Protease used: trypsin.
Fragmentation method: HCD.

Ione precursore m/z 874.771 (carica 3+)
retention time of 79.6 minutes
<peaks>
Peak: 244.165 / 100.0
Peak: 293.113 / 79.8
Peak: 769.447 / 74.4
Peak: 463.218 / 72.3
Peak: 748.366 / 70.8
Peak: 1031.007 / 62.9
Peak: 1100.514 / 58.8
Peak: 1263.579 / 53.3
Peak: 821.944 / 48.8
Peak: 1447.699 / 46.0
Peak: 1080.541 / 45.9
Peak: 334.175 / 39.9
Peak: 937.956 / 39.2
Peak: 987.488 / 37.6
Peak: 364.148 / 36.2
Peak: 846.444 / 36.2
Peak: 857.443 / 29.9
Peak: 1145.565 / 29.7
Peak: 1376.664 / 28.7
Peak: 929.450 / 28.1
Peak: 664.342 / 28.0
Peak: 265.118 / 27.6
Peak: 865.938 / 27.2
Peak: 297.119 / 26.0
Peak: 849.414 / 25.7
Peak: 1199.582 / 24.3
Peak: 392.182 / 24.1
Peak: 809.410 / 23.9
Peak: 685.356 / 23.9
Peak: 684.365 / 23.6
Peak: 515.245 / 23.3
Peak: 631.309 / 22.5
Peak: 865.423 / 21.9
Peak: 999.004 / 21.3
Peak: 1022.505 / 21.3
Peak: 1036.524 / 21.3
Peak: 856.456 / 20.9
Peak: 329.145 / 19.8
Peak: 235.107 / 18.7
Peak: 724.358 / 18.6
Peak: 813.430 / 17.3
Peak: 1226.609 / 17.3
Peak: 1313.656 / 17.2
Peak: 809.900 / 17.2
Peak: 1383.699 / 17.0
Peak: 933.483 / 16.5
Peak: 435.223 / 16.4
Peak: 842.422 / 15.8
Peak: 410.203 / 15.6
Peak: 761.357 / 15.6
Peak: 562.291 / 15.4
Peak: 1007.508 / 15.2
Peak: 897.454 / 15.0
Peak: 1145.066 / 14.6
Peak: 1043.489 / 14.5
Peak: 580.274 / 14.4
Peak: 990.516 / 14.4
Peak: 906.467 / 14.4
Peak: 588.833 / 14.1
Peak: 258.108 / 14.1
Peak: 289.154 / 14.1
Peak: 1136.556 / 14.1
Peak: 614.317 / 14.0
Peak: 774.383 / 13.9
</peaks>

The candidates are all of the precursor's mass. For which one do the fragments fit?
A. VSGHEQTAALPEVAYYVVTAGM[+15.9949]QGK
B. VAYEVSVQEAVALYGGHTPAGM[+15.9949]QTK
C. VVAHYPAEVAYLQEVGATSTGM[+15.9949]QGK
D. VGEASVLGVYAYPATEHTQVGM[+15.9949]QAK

Final answer: B, VAYEVSVQEAVALYGGHTPAGM[+15.9949]QTK.

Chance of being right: 0.99
Fragment annotation: 580.274 y5, 748.366 y7, 849.414 y8, 1043.489 y10, 1100.514 y11, 1263.579 y12, 1376.664 y13, 1447.699 y14, 724.358 y14^2+, 809.410 y16^2+, 987.488 y19^2+, 1031.007 y20^2+, 1080.541 y21^2+, 1145.066 y22^2+, 1226.609 y23^2+, 334.175 b3, 463.218 b4, 562.291 b5, 937.956 b18^2+, 684.365 y7-CH4SO, 1199.582 y12-CH4SO, 1383.699 y14-CH4SO, 865.423 y17-NH3^2+, 999.004 y20-CH4SO^2+, 1022.505 y20-NH3^2+, 1136.556 y22-NH3^2+, 631.309 b6-H2O, 929.450 b18-NH3^2+, 435.223 a4, 235.107 int(AY), 258.108 int(QE), 265.118 int(YE-CO), 293.113 int(YE), 329.145 int(QEA), 364.148 int(AYE), 392.182 int(YEV), 1145.565 y22^2+ isotope